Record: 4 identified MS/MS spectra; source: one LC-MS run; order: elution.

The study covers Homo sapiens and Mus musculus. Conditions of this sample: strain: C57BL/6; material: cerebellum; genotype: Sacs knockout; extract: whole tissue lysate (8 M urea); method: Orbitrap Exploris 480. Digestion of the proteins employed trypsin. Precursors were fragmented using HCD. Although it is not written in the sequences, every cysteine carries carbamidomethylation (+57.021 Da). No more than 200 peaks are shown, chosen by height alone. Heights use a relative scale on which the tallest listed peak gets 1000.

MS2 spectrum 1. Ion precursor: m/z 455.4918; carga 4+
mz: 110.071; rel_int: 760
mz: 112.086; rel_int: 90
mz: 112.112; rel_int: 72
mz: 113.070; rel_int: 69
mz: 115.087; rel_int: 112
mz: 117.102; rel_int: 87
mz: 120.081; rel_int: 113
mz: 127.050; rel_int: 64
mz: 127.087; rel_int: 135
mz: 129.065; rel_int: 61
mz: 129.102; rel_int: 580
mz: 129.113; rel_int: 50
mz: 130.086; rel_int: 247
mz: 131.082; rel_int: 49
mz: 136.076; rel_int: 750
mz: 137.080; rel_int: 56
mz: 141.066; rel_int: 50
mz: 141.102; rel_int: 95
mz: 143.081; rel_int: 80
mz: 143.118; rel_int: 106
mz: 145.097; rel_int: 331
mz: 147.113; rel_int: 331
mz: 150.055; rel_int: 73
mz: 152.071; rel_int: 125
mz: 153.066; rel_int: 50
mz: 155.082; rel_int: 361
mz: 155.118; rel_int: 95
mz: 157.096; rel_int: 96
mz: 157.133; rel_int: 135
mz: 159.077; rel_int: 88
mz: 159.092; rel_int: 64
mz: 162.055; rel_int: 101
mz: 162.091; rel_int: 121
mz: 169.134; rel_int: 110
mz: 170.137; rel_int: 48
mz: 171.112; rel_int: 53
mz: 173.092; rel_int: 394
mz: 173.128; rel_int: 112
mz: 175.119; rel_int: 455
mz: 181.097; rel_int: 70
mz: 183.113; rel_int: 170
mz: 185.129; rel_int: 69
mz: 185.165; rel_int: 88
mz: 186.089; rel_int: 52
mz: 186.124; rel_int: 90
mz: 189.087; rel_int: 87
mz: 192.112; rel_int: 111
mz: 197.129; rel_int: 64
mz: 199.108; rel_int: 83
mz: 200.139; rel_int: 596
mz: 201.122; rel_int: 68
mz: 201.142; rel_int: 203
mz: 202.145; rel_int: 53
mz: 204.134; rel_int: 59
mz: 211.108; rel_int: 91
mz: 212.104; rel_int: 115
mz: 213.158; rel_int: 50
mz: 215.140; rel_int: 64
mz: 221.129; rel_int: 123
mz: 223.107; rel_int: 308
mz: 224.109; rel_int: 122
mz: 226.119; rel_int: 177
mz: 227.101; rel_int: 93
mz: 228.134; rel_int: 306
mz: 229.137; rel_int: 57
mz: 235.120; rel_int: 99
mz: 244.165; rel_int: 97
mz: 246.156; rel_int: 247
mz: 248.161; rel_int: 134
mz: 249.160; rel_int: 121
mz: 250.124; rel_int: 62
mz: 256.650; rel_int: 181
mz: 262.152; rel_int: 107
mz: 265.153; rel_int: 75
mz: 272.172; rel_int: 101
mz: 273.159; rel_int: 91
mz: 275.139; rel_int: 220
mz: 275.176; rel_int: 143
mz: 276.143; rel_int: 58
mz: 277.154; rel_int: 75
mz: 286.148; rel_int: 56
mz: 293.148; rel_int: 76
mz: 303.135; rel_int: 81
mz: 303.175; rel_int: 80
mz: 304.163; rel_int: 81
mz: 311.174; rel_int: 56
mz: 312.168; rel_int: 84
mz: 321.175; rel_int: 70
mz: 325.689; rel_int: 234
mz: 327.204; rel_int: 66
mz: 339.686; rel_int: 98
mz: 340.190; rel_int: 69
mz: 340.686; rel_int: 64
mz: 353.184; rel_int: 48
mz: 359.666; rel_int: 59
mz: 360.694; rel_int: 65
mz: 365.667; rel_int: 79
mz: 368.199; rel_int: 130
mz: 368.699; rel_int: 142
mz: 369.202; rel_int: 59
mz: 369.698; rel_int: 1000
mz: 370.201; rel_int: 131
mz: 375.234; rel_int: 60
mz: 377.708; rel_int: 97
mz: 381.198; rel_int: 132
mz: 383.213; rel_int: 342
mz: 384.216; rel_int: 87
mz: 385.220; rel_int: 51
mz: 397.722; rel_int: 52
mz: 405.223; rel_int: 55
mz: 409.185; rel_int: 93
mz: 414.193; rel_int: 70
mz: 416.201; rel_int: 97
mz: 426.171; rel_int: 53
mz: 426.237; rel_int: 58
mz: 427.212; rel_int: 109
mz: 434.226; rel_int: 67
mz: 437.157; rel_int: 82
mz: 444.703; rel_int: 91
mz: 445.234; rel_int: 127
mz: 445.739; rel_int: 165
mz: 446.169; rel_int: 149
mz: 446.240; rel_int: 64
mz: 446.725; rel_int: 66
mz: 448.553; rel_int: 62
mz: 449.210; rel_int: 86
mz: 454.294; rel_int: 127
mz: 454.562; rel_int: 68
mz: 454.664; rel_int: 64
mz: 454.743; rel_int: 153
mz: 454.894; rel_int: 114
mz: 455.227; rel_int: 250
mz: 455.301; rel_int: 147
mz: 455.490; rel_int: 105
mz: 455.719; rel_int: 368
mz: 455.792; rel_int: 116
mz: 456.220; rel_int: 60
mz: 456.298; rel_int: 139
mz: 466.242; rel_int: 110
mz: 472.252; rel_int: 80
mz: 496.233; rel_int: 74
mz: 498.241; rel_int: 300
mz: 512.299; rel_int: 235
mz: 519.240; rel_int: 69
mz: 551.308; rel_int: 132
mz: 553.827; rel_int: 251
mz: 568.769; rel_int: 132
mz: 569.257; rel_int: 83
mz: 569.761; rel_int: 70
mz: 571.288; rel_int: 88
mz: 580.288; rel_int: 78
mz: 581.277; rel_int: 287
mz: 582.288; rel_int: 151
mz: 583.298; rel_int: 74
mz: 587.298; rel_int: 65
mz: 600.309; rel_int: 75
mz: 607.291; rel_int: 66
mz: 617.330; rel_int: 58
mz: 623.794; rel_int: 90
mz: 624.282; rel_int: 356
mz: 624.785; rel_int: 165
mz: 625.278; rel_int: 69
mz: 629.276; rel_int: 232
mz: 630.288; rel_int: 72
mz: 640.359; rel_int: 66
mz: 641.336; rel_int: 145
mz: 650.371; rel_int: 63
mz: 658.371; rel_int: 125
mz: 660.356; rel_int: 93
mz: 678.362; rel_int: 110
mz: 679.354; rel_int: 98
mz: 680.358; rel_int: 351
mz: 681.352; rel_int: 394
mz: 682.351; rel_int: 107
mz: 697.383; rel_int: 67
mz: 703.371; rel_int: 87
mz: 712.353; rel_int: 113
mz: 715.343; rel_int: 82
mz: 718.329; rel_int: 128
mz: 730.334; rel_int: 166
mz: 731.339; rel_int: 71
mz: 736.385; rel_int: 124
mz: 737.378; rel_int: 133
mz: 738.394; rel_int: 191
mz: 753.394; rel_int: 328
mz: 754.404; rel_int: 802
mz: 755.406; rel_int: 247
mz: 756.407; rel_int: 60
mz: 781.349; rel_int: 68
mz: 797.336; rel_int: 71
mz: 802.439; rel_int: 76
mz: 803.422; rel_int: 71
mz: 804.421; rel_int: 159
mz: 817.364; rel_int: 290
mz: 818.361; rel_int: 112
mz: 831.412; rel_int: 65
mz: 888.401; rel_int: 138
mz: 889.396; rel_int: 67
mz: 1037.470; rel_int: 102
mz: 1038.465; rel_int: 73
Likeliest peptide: VLRDGHPNVLHDYQR
Conf.: probable, 90%
Precursor error: +5.3 ppm
Organism: Mus musculus
Matched peaks:
  175.119 y1
  303.175 y2
  466.242 y3
  581.277 y4
  718.329 y5
  359.666 y5²⁺
  831.412 y6
  416.201 y6²⁺
  571.288 y9²⁺
  381.198 y9³⁺
  213.158 b2
  678.362 b6
  339.686 b6²⁺
  445.234 b8²⁺
  551.308 b10²⁺
  286.148 y2-NH3
  449.210 y3-NH3
  262.152 b5-H2O²⁺
  660.356 b6-H2O
  185.165 a2
  650.371 a6
  455.490 prec⁴⁺
  110.071 imm(H)
  112.086 imm(R-NH3)
  129.113 imm(R)
  136.076 imm(Y)
  137.080 imm(Y) M+1
  340.190 b6²⁺ M+1

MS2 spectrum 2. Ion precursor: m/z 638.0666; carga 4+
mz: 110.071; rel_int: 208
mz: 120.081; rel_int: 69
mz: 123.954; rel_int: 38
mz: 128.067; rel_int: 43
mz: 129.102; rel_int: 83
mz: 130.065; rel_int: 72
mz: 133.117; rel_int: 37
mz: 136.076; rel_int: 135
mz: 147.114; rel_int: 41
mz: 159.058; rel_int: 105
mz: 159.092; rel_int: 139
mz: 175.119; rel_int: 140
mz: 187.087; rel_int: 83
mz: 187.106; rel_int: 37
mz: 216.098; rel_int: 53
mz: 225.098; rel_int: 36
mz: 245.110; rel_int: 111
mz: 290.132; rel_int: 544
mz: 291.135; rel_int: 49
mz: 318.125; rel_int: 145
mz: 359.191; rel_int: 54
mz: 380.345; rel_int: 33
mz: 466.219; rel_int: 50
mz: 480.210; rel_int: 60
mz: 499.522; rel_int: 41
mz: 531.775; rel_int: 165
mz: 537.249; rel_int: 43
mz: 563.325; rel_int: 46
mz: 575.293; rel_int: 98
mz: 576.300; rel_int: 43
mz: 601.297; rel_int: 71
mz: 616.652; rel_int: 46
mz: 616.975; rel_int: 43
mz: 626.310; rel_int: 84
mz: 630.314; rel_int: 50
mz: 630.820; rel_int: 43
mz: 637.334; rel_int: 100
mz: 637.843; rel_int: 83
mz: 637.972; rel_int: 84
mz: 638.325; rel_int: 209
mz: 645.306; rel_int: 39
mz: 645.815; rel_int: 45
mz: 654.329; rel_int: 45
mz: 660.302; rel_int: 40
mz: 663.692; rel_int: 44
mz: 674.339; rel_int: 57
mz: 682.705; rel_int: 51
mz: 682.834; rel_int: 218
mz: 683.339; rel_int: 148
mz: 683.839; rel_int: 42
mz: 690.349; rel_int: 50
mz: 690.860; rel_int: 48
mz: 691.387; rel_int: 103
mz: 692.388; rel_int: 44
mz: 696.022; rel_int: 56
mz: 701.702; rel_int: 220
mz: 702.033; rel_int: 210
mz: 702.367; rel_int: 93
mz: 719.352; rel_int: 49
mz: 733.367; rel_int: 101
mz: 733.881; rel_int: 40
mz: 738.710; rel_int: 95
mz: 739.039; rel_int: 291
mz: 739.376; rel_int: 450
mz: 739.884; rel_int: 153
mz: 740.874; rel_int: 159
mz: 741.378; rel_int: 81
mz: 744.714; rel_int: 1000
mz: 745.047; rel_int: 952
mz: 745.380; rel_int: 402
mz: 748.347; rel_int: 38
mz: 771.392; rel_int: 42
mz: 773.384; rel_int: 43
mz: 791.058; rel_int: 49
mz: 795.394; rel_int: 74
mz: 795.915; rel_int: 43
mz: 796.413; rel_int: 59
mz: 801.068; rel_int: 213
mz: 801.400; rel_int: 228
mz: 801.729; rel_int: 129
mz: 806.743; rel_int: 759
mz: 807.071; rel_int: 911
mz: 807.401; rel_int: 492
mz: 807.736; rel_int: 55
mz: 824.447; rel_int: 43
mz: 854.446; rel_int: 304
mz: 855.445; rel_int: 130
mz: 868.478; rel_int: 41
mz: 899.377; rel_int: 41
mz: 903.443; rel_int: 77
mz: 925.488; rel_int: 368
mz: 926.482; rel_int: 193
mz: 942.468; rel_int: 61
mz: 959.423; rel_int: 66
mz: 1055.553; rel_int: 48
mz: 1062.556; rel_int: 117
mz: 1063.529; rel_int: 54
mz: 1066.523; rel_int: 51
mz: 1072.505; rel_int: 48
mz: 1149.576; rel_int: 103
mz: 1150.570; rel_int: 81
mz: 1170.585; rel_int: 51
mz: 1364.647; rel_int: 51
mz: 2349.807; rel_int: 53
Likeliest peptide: MWENRQNLLSQSHAYQQFLR
Conf.: confident, 99%
Precursor error: -0.8 ppm
Matched peaks:
  175.119 y1
  563.325 y4
  691.387 y5
  854.446 y6
  925.488 y7
  1062.556 y8
  531.775 y8²⁺
  1149.576 y9
  575.293 y9²⁺
  1364.647 y11
  682.834 y11²⁺
  739.376 y12²⁺
  795.915 y13²⁺
  663.692 y16³⁺
  701.702 y17³⁺
  744.714 y18³⁺
  806.743 y19³⁺
  318.125 b2
  959.423 b7
  480.210 b7²⁺
  1072.505 b8
  630.314 y10-H2O²⁺
  290.132 a2
  216.098 int SQ
  225.098 int SH
  110.071 imm(H)
  120.081 imm(F)
  136.076 imm(Y)
  159.092 imm(W)
  291.135 a2 M+1
  630.820 y10-H2O²⁺ M+1
  683.339 y11²⁺ M+1
  683.839 y11²⁺ M+2
  692.388 y5 M+1
  702.033 y17³⁺ M+1
  702.367 y17³⁺ M+2
  739.884 y12²⁺ M+1
  745.047 y18³⁺ M+1
  745.380 y18³⁺ M+2
  796.413 y13²⁺ M+1
  807.071 y19³⁺ M+1
  807.401 y19³⁺ M+2
  807.736 y19³⁺ M+3
  855.445 y6 M+1
  1150.570 y9 M+1
Looks chimeric with: GRIAVGSDADVVIWDPDK [z=3] - y1 147.114, y3 359.191, y5 660.302, y6 773.384, b10 942.468

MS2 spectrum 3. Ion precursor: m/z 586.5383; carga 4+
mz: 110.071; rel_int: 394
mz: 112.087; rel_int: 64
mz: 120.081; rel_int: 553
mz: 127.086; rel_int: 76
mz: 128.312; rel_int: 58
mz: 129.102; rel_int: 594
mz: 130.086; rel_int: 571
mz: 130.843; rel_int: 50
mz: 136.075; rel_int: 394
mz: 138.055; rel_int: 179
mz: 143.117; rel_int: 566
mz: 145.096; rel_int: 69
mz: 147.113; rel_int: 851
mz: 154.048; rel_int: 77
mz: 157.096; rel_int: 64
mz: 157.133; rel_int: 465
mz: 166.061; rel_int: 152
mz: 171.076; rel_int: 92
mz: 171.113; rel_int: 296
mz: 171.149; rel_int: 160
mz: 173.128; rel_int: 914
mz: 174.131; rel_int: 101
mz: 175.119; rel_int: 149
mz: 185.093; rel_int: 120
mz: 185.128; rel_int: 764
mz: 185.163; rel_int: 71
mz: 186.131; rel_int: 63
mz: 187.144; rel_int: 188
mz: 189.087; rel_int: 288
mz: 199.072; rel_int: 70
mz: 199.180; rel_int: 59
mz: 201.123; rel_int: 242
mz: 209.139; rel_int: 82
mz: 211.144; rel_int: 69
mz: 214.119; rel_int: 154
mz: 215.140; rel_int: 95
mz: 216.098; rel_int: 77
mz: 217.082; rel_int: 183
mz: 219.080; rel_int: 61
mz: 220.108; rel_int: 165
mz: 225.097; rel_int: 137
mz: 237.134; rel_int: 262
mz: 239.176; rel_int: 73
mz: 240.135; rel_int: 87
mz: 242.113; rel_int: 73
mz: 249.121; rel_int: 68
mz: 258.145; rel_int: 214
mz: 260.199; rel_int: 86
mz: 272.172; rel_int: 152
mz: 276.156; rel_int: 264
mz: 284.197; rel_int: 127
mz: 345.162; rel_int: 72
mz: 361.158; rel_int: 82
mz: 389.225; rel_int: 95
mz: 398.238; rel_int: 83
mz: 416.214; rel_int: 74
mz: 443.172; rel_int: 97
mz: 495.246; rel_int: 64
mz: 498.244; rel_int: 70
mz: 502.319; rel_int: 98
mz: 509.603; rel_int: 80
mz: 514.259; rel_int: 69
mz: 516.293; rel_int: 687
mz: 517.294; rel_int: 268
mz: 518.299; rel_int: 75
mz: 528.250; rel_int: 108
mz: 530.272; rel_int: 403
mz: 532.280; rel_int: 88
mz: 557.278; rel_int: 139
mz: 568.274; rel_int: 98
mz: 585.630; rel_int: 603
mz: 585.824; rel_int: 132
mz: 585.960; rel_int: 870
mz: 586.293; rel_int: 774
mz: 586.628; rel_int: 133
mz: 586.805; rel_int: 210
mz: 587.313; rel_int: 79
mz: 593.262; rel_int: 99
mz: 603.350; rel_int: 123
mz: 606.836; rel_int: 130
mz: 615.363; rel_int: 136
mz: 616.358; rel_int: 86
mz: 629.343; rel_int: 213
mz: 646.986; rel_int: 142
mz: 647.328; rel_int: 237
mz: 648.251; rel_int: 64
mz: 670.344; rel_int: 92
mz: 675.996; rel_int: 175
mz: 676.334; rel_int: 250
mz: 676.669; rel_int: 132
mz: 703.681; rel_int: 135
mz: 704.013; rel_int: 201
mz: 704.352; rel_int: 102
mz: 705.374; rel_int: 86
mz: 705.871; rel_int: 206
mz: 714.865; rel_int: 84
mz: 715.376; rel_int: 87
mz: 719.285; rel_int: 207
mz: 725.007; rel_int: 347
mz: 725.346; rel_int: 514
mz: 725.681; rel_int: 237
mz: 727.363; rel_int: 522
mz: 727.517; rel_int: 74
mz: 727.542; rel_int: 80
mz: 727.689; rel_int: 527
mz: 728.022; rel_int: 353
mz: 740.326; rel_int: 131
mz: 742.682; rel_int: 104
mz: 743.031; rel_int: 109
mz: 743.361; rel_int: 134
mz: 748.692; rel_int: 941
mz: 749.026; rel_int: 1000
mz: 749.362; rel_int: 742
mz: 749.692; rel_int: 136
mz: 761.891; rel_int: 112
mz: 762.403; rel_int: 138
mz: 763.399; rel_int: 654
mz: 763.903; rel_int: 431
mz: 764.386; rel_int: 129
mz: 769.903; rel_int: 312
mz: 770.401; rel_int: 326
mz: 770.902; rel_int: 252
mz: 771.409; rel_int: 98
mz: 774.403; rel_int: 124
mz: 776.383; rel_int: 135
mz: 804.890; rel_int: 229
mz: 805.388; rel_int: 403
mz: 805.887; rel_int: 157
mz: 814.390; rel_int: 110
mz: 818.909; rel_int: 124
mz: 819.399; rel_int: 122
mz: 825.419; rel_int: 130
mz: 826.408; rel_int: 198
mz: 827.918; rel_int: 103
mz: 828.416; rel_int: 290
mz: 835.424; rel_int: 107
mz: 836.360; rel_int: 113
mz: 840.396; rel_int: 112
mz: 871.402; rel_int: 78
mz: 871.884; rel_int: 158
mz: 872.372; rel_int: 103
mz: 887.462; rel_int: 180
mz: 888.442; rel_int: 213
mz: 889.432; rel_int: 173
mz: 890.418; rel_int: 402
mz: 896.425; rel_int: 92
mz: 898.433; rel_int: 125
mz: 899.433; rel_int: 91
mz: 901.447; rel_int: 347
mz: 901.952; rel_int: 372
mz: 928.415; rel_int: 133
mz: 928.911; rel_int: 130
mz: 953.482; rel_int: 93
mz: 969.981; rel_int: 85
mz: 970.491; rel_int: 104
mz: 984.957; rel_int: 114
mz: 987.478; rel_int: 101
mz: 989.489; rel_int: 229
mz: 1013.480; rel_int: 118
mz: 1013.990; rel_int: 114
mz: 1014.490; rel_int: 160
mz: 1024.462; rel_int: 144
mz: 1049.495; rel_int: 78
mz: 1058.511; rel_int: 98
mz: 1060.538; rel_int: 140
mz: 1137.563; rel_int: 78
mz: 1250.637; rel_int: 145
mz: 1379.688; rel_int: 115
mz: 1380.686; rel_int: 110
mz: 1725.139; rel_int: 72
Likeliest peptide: VAM(ox)SHFEPSEYIRYDLLEK
Conf.: confident, 99%
Precursor error: -0.5 ppm
Organism: Mus musculus
Matched peaks:
  147.113 y1
  276.156 y2
  502.319 y4
  606.836 y9²⁺
  714.865 y11²⁺
  763.399 y12²⁺
  827.918 y13²⁺
  901.447 y14²⁺
  969.981 y15²⁺
  646.986 y15³⁺
  1013.480 y16²⁺
  675.996 y16³⁺
  725.007 y17³⁺
  748.692 y18³⁺
  171.113 b2
  345.162 b6²⁺
  129.102 y1-H2O
  130.086 y1-NH3
  258.145 y2-H2O
  762.403 y6-H2O
  516.293 y8-H2O²⁺
  705.871 y11-H2O²⁺
  818.909 y13-H2O²⁺
  819.399 y13-NH3²⁺
  143.117 a2
  443.172 int AM(ox)SH
  110.071 imm(H)
  112.087 imm(R-NH3)
  120.081 imm(F)
  136.075 imm(Y)
  676.334 y16³⁺ M+1
  676.669 y16³⁺ M+2
  725.346 y17³⁺ M+1
  725.681 y17³⁺ M+2
  749.026 y18³⁺ M+1
  749.362 y18³⁺ M+2
  749.692 y18³⁺ M+3
  763.903 y12²⁺ M+1
  901.952 y14²⁺ M+1
  1013.990 y16²⁺ M+1
  1014.490 y16²⁺ M+2

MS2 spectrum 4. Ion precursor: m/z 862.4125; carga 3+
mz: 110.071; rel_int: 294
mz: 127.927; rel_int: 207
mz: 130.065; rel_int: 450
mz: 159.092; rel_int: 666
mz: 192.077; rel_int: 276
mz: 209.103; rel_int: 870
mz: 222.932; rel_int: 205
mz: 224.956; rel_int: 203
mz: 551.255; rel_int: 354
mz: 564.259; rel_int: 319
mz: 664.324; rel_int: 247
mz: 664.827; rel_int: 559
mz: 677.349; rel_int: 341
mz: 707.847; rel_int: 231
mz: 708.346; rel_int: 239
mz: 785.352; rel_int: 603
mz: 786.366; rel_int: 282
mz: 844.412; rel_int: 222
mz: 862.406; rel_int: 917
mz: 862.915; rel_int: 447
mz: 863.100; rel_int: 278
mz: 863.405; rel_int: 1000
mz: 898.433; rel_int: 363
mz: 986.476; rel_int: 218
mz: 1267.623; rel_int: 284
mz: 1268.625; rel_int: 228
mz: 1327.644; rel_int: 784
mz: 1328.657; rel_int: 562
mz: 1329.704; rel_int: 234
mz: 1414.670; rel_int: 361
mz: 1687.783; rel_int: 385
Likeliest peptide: AHDGGIYAISWSPDSTHLLSASGDK
Conf.: probable, 90%
Precursor error: -1.4 ppm
Matched peaks:
  564.259 y6
  677.349 y7
  1327.644 y13
  664.324 y13²⁺
  1414.670 y14
  707.847 y14²⁺
  1687.783 y16
  844.412 y16²⁺
  209.103 b2
  551.255 b6
  785.352 b8
  898.433 b9
  862.406 prec³⁺
  110.071 imm(H)
  159.092 imm(W)
  708.346 y14²⁺ M+1
  1328.657 y13 M+1